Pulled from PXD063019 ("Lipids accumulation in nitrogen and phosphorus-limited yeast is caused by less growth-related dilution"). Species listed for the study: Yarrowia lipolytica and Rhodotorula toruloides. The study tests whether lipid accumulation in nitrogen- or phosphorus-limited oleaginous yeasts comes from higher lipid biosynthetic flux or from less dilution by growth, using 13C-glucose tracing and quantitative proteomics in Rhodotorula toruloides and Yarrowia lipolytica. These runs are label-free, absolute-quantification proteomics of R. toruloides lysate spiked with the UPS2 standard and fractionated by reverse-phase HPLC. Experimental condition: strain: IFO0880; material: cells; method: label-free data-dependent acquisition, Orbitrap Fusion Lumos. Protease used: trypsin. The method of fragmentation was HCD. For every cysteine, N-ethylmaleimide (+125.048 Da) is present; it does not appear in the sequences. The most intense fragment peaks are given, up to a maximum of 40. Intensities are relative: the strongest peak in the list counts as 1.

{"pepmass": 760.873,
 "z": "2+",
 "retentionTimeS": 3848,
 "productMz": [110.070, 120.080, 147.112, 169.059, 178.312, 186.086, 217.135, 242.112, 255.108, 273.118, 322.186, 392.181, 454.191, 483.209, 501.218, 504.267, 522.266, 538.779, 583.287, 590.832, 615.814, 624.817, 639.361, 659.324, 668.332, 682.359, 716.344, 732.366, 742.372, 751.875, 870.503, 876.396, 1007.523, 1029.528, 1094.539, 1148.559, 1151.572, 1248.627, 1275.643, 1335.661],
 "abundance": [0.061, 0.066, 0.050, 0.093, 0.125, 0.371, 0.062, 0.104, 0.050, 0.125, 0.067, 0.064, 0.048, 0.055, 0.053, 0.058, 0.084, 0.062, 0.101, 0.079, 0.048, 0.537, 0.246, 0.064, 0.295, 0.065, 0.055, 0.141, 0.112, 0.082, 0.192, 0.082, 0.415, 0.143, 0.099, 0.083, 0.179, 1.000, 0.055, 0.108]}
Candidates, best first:
* NASPGSPDLVAMSFK	99%
Modifications: none
Formula: C66H105N17O22S
Theoretical neutral mass: 1519.7341 Da
Explained intensity: 70%
Backbone bonds with an ion: 8 of 14
Precursor neutral mass: 1519.731 Da
Fragment assignments: 147.112 -> y1 | 583.287 -> y5 | 682.359 -> y6 | 1007.523 -> y9 | 504.267 -> y9^2 | 1094.539 -> y10 | 1151.572 -> y11 | 1248.627 -> y12 | 624.817 -> y12^2 | 1335.661 -> y13 | 668.332 -> y13^2 | 186.086 -> b2 | 273.118 -> b3 | 538.779 -> y10-18^2 | 615.814 -> y12-18^2 | 659.324 -> y13-18^2 | 169.059 -> b2-17 | 255.108 -> b3-18 | 751.875 -> precursor-18^2 | 242.112 -> int SPG | 454.191 -> int PGSPD | 120.080 -> immonium F